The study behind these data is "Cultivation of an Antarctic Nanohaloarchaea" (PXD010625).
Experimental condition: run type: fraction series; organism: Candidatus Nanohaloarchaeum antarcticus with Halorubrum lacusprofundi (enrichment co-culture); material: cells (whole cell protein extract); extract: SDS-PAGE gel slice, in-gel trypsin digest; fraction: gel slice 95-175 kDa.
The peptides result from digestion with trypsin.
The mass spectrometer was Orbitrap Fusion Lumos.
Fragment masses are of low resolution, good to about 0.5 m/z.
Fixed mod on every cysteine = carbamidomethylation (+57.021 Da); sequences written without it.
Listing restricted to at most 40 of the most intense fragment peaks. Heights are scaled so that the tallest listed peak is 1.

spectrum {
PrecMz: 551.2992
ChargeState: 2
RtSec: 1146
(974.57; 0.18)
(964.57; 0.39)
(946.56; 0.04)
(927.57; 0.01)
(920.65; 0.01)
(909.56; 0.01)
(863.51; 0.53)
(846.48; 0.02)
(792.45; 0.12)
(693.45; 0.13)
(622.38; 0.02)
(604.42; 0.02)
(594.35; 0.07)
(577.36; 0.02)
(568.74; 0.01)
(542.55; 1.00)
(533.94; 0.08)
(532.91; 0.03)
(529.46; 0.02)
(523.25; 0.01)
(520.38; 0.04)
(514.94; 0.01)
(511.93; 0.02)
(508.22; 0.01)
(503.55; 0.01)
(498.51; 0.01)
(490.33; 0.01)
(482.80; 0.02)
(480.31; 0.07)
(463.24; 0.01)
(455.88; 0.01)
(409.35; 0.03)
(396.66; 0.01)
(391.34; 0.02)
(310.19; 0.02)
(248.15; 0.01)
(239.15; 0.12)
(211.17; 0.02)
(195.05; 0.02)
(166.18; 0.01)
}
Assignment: HTAVVNPHAR
Probability: 99%
Runners-up: none in contention
Modified residues: none
Calculated mass: 1100.5839 Da
Mass error: -0.1 ppm
Bond coverage: 6 of 9
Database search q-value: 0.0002
Neutral mass: 1100.584 Da
Order taken from the database: V5-N6, P7-A9
Interpreted peaks: 239.15 is b2 | 310.19 is b3 | 409.35 is b4 | 480.31 is y4 | 542.55 is precursor-H2O++ | 622.38 is b6 | 693.45 is y6 | 792.45 is y7 | 863.51 is y8 | 927.57 is b9 | 946.56 is y9-H2O | 964.57 is y9